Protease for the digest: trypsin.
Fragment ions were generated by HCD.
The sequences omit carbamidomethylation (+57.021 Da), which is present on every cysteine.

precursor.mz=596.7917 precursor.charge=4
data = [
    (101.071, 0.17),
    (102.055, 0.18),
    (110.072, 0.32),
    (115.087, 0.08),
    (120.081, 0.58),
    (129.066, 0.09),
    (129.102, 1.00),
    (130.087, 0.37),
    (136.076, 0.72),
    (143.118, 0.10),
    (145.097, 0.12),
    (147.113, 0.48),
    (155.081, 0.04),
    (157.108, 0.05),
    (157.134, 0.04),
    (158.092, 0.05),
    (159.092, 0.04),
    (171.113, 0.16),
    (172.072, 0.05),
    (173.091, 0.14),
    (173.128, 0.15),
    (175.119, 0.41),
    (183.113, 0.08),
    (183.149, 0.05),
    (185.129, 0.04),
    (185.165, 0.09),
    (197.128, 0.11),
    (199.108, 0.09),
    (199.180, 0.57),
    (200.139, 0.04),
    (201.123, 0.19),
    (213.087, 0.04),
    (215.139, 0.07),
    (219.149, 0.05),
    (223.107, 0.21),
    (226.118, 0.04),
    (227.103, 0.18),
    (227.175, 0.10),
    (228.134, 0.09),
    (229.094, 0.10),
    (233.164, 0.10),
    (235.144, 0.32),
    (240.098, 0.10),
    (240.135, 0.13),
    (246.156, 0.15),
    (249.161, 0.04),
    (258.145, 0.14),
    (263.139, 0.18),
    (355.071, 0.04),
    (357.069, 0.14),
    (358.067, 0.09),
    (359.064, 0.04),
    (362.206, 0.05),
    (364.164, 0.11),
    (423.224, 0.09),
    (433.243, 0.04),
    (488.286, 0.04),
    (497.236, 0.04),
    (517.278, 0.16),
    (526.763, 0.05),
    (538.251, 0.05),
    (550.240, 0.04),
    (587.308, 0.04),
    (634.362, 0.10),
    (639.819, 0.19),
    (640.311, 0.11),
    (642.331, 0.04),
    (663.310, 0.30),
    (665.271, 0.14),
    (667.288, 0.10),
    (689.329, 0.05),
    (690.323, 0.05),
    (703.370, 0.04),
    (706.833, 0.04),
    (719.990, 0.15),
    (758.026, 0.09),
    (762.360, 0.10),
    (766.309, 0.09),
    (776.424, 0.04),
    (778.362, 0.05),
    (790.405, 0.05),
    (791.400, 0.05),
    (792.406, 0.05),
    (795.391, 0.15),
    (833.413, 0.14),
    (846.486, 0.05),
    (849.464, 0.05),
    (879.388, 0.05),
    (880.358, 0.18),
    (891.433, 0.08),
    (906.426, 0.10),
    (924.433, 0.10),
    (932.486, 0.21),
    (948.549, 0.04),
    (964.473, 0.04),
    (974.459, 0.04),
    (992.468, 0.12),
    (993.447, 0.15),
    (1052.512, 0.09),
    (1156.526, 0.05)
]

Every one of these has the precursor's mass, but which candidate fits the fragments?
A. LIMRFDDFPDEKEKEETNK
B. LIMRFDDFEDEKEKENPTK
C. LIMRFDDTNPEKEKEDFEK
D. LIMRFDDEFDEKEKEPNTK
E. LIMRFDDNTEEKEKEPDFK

Candidate C: LIMRFDDTNPEKEKEDFEK.

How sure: very high
Explained peaks:
* 147.113 = y1
* 423.224 = y3
* 538.251 = y4
* 667.288 = y5
* 795.391 = y6
* 924.433 = y7
* 1052.512 = y8
* 526.763 = y8++
* 639.819 = y10++
* 719.990 = y17+++
* 227.175 = b2
* 776.424 = b6
* 891.433 = b7
* 992.468 = b8
* 129.102 = y1-H2O
* 130.087 = y1-NH3
* 258.145 = y2-H2O
* 778.362 = y6-NH3
* 906.426 = y7-H2O
* 974.459 = b8-H2O
* 199.180 = a2
* 550.240 = internal MRFD
* 102.055 = immonium E
* 120.081 = immonium F